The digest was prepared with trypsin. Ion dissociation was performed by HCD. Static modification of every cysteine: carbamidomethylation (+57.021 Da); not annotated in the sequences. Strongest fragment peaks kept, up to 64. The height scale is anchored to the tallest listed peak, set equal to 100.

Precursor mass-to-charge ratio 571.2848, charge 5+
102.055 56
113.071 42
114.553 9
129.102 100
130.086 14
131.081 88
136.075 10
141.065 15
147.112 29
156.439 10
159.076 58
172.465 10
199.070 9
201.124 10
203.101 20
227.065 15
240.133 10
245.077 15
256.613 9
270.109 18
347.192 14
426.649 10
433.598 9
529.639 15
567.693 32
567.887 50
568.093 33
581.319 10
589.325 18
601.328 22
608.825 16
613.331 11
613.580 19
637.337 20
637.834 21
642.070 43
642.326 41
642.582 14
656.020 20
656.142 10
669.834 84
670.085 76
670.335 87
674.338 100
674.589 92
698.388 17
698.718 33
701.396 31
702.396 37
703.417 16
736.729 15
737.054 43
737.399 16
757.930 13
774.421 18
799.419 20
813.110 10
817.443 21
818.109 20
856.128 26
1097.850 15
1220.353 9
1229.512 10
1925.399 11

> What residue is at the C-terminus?
Lysine, K.

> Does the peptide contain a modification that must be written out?
Negative.

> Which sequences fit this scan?
GTEDELDKYSEALKDAQEKLELAEK [0.99]

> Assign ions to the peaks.
y1-H2O (129.102) | a2 (131.081) | b2 (159.076) | imm. E (102.055) | prec-NH3^5 (567.887) | y6 (702.396) | y18+++ 13C (698.718) | prec-NH3^5 13C (568.093) | prec-H2O^5 (567.693) | y12++ (701.396) | y1 (147.112) | y16+++ (601.328) | y11++ 13C (637.834) | y21+++ (817.443) | y11++ (637.337) | y5 (589.325) | y20+++ (774.421) | b3-H2O (270.109) | y18+++ (698.388) | b2-H2O (141.065) | y19+++ (736.729) | y3 (347.192) | y1-NH3 (130.086) | y13++ (757.930) | imm. Y (136.075)